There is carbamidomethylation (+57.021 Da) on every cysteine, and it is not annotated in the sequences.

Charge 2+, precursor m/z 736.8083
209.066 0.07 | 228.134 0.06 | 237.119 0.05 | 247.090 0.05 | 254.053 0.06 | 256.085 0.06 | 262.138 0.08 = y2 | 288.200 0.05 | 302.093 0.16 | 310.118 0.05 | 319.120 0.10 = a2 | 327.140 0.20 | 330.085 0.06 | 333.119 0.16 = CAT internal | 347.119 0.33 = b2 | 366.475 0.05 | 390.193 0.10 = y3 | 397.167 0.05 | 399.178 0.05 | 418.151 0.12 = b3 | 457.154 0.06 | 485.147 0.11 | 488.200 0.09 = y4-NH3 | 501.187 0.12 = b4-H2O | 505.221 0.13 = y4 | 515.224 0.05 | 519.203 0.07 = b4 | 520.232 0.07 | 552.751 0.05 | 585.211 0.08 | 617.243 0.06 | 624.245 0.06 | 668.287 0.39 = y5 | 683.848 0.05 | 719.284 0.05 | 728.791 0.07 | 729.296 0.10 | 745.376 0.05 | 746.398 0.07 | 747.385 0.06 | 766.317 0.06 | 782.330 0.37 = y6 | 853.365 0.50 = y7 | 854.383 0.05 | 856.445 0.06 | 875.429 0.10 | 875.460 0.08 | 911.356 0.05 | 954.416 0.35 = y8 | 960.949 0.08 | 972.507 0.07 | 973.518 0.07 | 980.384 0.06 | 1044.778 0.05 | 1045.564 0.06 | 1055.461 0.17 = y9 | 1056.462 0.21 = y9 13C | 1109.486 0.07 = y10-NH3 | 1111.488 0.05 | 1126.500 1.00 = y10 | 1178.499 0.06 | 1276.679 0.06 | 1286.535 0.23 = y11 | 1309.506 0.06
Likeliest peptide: WCATTANYDQDK
Match confidence: high
Mods: only the fixed ones | Molecular formula: C62H89N17O23S | Precursor error: -1.2 ppm | Intensity explained: 61% | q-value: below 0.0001 | Source protein: Matrix metalloproteinase-9 (Mmp9, P41245) | Protein positions: 313-324 | Order not fixed by the main ion series: D11-K12

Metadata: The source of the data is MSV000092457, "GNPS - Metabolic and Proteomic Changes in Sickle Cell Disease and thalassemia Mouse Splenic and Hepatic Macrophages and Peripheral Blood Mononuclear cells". This one is from Mus musculus. Experimental condition: material: spleen macrophages; health: beta-thalassemia; genotype: Hbbth3/+ (heterozygous beta1/beta2 globin deletion). Protease for the digest: trypsin. Spectrometer: timsTOF Pro 2.